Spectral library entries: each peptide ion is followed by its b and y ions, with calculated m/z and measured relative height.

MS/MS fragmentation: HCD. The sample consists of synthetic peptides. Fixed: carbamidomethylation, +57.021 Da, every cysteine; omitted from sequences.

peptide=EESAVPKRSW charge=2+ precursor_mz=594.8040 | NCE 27
(205.0972 1) y1
(259.0925 8) b2
(292.1292 1) y2
(337.1927 5) y5²⁺
(346.1245 4) b3
(386.7269 2) y6²⁺
(417.1616 14) b4
(422.2454 2) y7²⁺
(448.2303 2) y3
(449.2431 1) b8²⁺
(465.7614 21) y8²⁺
(492.7591 4) b9²⁺
(516.2300 8) b5
(530.2827 6) y9²⁺
(576.3253 2) y4
(673.3780 100) y5
(772.4464 12) y6
(843.4835 5) y7
(897.4789 1) b8
(930.5156 12) y8
(984.5109 1) b9
(1059.5582 1) y9

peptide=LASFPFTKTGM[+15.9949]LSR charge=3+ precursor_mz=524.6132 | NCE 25
(175.1190 1) y1
(185.1284 26) b2
(261.6389 1) y4²⁺
(262.1510 1) y2
(272.1605 8) b3
(340.6734 1) y6²⁺
(375.2350 1) y3
(404.7209 1) y7²⁺
(419.2289 1) b4
(446.7500 1) b8²⁺
(455.2448 3) y8²⁺
(497.2738 1) b9²⁺
(516.2817 1) b5
(522.2704 1) y4
(528.7789 5) y9²⁺
(577.3054 100) y10²⁺
(579.2919 2) y5
(650.8395 11) y11²⁺
(663.3501 1) b6
(680.3396 4) y6
(694.3556 75) y12²⁺
(699.3603 1) b13²⁺
(729.8741 28) y13²⁺
(808.4346 2) y7
(909.4822 2) y8
(993.5404 1) b9
(1056.5507 1) y9
(1153.6034 1) y10

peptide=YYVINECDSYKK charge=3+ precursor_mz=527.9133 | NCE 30
(147.1128 20) y1
(275.2078 12) y2
(320.6687 1) y5²⁺
(327.1339 65) b2
(400.6840 5) y6²⁺
(426.2024 16) b3
(438.2711 6) y3
(465.2053 4) y7²⁺
(522.2267 60) y8²⁺
(525.3031 20) y4
(539.2864 3) b4
(578.7688 76) y9²⁺
(628.3030 88) y10²⁺
(640.3301 17) y5
(709.8347 36) y11²⁺
(782.3719 3) b6
(800.3607 34) y6
(929.4033 34) y7
(1043.4463 100) y8
(1156.5303 27) y9
(1255.5988 1) y10

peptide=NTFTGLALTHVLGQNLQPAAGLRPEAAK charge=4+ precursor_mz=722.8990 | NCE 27
(147.1128 13) y1
(216.0979 34) b2
(218.1499 2) y2
(289.1870 3) y3
(363.1663 11) b3
(464.2140 17) b4
(515.2824 4) y5
(521.2354 3) b5
(528.7773 3) b10²⁺
(540.8116 76) y11²⁺
(540.9654 3) y16³⁺
(604.8409 15) y12²⁺
(611.6829 4) y18³⁺
(634.8535 3) b12²⁺
(657.3692 16) y19³⁺
(661.3830 14) y13²⁺
(671.3835 3) y6
(691.0518 18) y20³⁺
(705.3566 18) b7
(718.4044 78) y14²⁺
(727.3936 4) b14²⁺
(728.7465 19) y21³⁺
(752.4255 45) y22³⁺
(782.4337 9) y15²⁺
(784.4150 8) b15²⁺
(790.1202 21) y23³⁺
(809.1273 100) y24³⁺
(810.9445 45) y16²⁺
(842.8099 89) y25³⁺
(867.4865 36) y17²⁺
(891.8327 27) y26³⁺
(917.0207 10) y18²⁺
(919.4883 5) b9
(1036.0740 11) y20²⁺
(1080.6160 52) y11
(1208.6746 5) y12

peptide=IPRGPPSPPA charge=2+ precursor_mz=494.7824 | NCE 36
(187.1077 61) y2
(211.1441 3) b2
(261.1634 3) b5²⁺
(284.1605 100) y3
(309.6897 1) b6²⁺
(353.2057 2) b7²⁺
(367.2452 8) b3
(401.7321 4) b8²⁺
(424.2667 4) b4
(450.2585 1) b9²⁺
(521.3195 3) b5
(618.3722 3) b6
(705.4042 71) b7
(778.4206 2) y8
(802.4570 2) b8
(875.4734 11) y9

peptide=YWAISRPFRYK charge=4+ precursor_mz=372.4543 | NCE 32
(147.1128 10) y1
(310.1761 4) y2
(350.1499 3) b2
(355.7029 4) y5²⁺
(356.2101 4) y8³⁺
(433.7534 3) y6²⁺
(466.2773 3) y3
(477.2694 97) y7²⁺
(533.8115 62) y8²⁺
(569.3300 100) y9²⁺
(589.3169 3) b9²⁺
(613.3456 7) y4
(710.3984 29) y5

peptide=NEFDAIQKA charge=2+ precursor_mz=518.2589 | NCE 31
(218.1499 66) y2
(244.0928 84) b2
(346.2085 41) y3
(391.1612 20) b3
(396.7162 4) y7²⁺
(459.2926 29) y4
(506.1881 8) b4
(530.3297 39) y5
(577.2253 9) b5
(645.3566 75) y6
(792.4250 100) y7
(921.4677 8) y8

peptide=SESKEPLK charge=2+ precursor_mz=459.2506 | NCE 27
(147.1128 30) y1
(217.0819 48) b2
(260.1969 3) y2
(304.1139 5) b3
(329.6558 4) b6²⁺
(351.2133 33) y6²⁺
(357.2496 32) y3
(415.7346 8) y7²⁺
(486.2922 10) y4
(561.2515 18) b5
(614.3872 12) y5
(658.3043 7) b6
(701.4192 100) y6
(771.3883 22) b7
(830.4618 3) y7

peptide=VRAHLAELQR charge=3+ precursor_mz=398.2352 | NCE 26
(175.1190 9) y1
(208.6344 1) y3²⁺
(232.6400 20) b4²⁺
(256.1768 1) b2
(289.1821 25) b5²⁺
(303.1775 7) y2
(324.7007 15) b6²⁺
(327.2139 1) b3
(365.2163 3) y6²⁺
(389.2219 12) b7²⁺
(416.2616 19) y3
(445.7640 2) b8²⁺
(464.2728 100) b4
(469.2643 1) y8²⁺
(545.3042 48) y4
(547.3149 3) y9²⁺
(577.3569 6) b5
(616.3413 70) y5
(648.3940 3) b6
(729.4254 9) y6
(777.4366 3) b7